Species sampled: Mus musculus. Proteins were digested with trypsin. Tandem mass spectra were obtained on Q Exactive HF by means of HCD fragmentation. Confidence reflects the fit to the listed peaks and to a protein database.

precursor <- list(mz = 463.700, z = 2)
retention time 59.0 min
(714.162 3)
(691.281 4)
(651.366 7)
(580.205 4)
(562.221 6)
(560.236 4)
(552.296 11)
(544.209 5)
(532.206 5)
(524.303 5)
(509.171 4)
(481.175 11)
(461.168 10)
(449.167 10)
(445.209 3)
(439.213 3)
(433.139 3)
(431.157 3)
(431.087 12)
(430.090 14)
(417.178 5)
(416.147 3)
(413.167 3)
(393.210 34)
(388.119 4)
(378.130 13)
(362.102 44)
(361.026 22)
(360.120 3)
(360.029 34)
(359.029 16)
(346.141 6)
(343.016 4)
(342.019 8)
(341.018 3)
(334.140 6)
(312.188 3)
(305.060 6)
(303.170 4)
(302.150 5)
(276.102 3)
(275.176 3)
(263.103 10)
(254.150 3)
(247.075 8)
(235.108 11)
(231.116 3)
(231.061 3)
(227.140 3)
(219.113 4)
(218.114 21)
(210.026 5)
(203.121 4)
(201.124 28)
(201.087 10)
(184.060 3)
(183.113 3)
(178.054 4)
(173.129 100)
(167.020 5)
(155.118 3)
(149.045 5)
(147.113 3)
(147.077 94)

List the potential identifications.
TVMDDFAQ
Estimated confidence: 0.95

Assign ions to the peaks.
- 147.077: y1
- 173.129: a2
- 183.113: b2-H2O
- 201.087: y2-NH3
- 201.124: b2
- 218.114: y2
- 334.140: int. DFA
- 346.141: int. VMD
- 362.102: int. MDD
- 378.130: int. DDF
- 449.167: int. DDFA
- 461.168: int. VMDD
- 509.171: int. MDDF
- 544.209: b5-H2O
- 562.221: b5
- 691.281: b6-H2O

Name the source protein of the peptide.
Albumin (Alb, P07724), residues 570 to 577.

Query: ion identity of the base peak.
The peak at m/z 173.129 is a2: the first 2 residues (TV), charge 1+, minus CO.

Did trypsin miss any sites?
It has none.

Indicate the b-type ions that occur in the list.
b2 and b5.